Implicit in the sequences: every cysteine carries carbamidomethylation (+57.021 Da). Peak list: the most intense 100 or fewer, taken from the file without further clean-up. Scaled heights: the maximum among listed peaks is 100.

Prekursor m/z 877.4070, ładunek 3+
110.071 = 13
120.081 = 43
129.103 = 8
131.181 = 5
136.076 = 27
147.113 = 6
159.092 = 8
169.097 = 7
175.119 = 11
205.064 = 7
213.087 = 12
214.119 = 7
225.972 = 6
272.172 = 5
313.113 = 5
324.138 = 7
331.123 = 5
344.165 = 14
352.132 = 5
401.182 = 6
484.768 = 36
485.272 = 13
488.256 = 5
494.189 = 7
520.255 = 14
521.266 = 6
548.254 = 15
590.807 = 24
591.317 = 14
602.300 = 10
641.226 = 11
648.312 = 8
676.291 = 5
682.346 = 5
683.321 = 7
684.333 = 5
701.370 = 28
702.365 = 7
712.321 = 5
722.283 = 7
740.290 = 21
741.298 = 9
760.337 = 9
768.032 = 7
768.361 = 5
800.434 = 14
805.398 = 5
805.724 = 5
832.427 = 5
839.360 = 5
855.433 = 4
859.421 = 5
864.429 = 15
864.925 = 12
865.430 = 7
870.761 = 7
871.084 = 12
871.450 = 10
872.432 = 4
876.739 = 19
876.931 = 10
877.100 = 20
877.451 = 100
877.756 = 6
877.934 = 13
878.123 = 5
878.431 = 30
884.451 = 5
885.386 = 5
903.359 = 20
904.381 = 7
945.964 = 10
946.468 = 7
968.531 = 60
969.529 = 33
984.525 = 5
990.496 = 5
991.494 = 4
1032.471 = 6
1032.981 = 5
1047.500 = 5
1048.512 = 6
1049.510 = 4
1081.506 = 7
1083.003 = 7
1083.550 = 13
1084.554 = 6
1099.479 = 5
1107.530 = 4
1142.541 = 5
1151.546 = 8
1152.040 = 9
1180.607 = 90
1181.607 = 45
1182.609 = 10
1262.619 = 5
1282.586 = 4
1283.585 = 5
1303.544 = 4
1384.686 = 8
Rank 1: DSQYM[Oxidation]VYPVM[Oxidation]GFPDPAVVNNAQR
Probability: 0.99
Mods: oxidation on M5 and oxidation on M10; Molecular formula: C115H172N30O37S2; Precursor mass error: +1.9 ppm; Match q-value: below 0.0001; Precursor neutral mass: 2629.199 Da; Order not fixed by the main ion series: D1-Q3, P8-V9, P15-A16, N20-Q22
Fragment annotation:
1180.607	y11
968.531	y9
1181.607	y11 isotope
120.081	immonium F
484.768	y9^2
969.529	y9 isotope
701.370	y6
136.076	immonium Y
590.807	y11^2
740.290	b6
903.359	b7
864.429	y16^2
548.254	int(PVM[Oxidation]GF)
800.434	y7
344.165	int(PVM[Oxidation])
485.272	y9^2 isotope
1083.550	y10
213.087	int(PD)
864.925	y16^2 isotope
641.226	b5
175.119	y1
602.300	y5
1182.609	y11 2nd isotope
945.964	y17^2
741.298	b6 isotope
1384.686	y13
169.097	int(PA)
946.468	y17^2 isotope
494.189	b4
214.119	int(VN)
205.064	int(M[Oxidation]G)
865.430	y16^2 2nd isotope
722.283	b6-H2O
401.182	int(PVM[Oxidation]G)
1084.554	y10 isotope
1099.479	b9
313.113	b3-H2O
684.333	y6-NH3
331.123	b3
839.360	b7-CH4SO
676.291	b6-CH4SO
352.132	int(M[Oxidation]GF)
488.256	y4
832.427	y16-CH4SO^2
855.433	y16-H2O^2
1303.544	b11

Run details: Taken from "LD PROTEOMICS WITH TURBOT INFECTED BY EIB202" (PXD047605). The sample analysed here came from Scophthalmus maximus. Protein cleavage by trypsin. Spectra were recorded on Q Exactive HF using HCD fragmentation.